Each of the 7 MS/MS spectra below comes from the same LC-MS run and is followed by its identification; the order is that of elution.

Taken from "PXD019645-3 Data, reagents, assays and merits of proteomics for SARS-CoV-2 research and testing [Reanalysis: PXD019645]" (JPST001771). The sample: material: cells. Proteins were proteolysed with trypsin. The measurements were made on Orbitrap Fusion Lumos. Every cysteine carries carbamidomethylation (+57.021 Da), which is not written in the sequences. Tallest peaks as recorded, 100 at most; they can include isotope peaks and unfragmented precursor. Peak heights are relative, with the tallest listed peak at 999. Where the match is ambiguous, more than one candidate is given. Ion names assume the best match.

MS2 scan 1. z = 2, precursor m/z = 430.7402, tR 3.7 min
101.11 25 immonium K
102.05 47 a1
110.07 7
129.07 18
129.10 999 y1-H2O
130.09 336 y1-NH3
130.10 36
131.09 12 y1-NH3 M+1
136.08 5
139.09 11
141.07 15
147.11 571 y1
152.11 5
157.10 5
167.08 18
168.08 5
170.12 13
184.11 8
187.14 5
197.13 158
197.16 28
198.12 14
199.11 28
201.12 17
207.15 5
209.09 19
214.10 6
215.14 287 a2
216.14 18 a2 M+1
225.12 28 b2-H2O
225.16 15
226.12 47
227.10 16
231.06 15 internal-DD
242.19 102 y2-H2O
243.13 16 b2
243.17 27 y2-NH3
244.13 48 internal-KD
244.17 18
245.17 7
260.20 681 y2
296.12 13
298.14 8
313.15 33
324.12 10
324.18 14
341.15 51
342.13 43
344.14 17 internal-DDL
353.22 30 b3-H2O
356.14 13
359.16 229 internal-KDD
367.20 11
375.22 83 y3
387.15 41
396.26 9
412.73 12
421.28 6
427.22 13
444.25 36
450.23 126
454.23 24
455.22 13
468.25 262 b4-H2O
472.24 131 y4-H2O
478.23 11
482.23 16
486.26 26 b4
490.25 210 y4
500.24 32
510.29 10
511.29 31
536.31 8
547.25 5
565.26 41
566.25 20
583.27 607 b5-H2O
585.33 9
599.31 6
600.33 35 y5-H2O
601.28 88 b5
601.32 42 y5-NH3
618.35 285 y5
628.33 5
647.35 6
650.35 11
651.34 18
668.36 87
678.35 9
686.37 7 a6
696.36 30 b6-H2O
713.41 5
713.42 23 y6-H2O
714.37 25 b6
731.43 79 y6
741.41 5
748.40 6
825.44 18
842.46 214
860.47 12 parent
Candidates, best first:
* ELKDDLK	0.99
Formula: C37H65N9O14; Explained intensity: 78%; Order taken from the database: none

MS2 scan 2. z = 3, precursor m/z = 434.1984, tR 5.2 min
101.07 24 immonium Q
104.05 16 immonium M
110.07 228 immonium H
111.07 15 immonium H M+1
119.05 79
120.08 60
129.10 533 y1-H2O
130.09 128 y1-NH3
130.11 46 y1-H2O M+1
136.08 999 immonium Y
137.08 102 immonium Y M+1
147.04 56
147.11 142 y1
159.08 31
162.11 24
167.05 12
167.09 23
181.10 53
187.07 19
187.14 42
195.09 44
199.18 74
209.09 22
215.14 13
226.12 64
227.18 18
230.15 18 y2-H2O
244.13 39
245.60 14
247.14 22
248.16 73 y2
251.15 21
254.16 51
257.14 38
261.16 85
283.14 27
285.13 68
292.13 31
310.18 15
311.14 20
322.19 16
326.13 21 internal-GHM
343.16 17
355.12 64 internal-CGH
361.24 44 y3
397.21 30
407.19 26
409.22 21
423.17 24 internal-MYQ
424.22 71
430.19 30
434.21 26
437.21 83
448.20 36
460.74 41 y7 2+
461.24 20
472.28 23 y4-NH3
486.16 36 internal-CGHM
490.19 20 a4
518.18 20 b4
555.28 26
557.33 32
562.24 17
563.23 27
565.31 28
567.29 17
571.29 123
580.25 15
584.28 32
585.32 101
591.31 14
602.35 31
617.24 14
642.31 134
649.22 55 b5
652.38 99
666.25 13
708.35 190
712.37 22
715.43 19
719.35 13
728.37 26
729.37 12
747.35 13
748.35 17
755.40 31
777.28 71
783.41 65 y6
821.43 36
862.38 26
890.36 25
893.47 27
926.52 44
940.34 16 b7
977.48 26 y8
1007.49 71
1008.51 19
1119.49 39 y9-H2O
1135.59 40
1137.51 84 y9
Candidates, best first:
* YCGHMYQLTK	0.99
Formula: C57H85N15O16S2; Explained intensity: 50%; Order taken from the database: Y6-Q7

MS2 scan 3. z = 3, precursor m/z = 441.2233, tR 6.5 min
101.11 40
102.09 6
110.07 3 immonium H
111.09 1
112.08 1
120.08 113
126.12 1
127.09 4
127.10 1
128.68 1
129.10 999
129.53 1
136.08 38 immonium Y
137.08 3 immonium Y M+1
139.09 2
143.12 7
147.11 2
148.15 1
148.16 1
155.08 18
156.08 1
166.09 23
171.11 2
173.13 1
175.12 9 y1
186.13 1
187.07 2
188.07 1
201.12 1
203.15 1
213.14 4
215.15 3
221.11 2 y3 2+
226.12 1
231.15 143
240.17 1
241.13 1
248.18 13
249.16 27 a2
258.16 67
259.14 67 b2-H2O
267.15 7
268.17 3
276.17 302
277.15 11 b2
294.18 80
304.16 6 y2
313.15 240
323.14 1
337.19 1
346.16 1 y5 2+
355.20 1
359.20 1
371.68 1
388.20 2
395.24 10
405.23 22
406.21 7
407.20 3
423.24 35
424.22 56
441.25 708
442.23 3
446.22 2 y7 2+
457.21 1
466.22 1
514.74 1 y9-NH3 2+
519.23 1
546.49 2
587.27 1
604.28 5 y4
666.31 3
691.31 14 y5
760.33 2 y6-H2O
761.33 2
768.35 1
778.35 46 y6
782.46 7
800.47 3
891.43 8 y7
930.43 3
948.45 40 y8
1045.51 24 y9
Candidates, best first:
* LYPGLSSYHER	0.90
Formula: C60H88N16O18; Explained intensity: 9%; Order taken from the database: L1-Y2

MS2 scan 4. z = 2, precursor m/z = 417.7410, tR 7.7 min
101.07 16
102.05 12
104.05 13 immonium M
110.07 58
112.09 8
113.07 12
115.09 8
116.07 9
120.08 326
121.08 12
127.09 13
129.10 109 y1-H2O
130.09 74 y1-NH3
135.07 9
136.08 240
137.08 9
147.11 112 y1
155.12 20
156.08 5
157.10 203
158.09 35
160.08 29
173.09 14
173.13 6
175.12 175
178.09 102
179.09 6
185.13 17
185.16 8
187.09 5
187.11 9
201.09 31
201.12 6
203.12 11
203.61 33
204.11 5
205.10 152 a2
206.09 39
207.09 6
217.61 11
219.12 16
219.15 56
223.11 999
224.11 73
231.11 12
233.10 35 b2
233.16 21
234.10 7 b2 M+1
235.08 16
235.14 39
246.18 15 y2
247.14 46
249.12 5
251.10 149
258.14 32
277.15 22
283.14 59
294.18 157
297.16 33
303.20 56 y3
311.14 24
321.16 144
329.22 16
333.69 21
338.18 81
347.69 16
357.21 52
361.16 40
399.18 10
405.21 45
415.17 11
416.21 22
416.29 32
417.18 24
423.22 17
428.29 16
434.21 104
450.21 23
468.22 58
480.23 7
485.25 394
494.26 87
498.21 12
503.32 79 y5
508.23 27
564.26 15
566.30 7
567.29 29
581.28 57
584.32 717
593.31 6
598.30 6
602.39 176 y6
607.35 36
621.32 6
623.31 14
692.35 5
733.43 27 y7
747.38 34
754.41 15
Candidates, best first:
* TMVSLGVK	0.90
Formula: C36H67N9O11S; Explained intensity: 14%; Order taken from the database: S4-L5
Probable co-eluting peptide: M[Oxidation]VNHFIAEFK, charge 3, m/z 417.88; its peaks: 294.18: y2, 423.22: y3, 494.26: y4, 498.21: b4, 607.35: y5, 754.41: y6

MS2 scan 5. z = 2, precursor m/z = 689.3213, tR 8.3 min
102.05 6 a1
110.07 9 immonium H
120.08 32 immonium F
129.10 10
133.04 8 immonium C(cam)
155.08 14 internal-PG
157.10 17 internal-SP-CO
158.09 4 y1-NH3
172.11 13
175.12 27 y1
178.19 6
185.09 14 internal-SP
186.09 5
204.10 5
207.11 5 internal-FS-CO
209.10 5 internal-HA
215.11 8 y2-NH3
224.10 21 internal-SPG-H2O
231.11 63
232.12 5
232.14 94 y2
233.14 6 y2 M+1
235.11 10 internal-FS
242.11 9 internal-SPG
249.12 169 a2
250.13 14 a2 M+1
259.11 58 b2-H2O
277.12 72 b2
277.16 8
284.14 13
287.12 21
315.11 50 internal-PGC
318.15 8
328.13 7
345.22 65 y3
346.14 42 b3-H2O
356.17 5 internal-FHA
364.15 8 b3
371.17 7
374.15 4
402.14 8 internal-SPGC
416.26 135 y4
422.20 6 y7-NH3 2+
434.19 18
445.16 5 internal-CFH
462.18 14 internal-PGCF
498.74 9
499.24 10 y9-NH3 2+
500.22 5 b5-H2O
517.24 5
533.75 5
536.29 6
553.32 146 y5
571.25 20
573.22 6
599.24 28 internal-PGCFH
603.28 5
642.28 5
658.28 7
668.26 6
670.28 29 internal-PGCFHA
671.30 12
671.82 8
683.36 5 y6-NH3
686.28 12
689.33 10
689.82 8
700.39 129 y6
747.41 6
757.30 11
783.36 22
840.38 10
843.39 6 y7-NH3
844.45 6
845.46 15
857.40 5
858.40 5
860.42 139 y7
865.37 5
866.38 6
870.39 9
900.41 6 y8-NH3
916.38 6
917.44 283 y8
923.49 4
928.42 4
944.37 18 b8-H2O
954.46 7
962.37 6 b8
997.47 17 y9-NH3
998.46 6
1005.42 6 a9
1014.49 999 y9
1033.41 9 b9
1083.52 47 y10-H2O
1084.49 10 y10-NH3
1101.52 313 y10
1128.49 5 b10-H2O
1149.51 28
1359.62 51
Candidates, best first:
* EFSPGCFHAIGR	0.99
Formula: C61H88N18O17S; Explained intensity: 86%; Order taken from the database: E1-F2

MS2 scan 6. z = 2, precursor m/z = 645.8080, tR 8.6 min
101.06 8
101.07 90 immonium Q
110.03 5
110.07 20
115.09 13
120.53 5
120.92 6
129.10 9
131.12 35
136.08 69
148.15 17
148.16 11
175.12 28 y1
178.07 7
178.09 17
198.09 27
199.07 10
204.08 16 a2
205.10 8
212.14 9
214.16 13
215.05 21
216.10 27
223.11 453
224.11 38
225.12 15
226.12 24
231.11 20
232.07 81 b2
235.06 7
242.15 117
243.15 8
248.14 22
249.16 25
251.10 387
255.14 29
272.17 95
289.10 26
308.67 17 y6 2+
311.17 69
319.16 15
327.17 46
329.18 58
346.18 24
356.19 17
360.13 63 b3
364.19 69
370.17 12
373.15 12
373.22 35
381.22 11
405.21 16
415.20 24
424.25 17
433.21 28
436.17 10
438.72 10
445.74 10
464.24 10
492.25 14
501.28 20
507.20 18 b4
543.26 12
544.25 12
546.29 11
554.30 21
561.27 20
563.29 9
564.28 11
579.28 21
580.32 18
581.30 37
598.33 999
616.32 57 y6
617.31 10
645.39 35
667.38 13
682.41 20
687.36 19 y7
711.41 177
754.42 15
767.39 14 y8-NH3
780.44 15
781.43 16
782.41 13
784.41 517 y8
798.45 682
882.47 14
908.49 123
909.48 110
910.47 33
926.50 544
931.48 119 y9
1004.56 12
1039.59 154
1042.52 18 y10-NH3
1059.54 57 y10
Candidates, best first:
* ACQFPAPMAAAR	0.99
Formula: C55H87N17O15S2; Explained intensity: 17%; Order taken from the database: A1-C2, P7-A11

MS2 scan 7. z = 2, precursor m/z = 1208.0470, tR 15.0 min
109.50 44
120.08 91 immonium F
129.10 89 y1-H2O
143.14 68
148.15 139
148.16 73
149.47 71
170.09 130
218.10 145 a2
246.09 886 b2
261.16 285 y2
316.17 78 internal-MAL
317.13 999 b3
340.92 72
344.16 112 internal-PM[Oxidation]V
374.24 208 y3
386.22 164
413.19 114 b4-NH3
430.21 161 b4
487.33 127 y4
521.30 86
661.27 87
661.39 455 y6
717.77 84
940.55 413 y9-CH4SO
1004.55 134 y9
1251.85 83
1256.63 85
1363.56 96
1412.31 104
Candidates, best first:
* NMALFEEEMDSNPM[Oxidation]VSSLLNK	0.85
Formula: C101H163N25O37S3; Explained intensity: 76%; Order taken from the database: N1-M2, F5-N12, P13-V15, N20-K21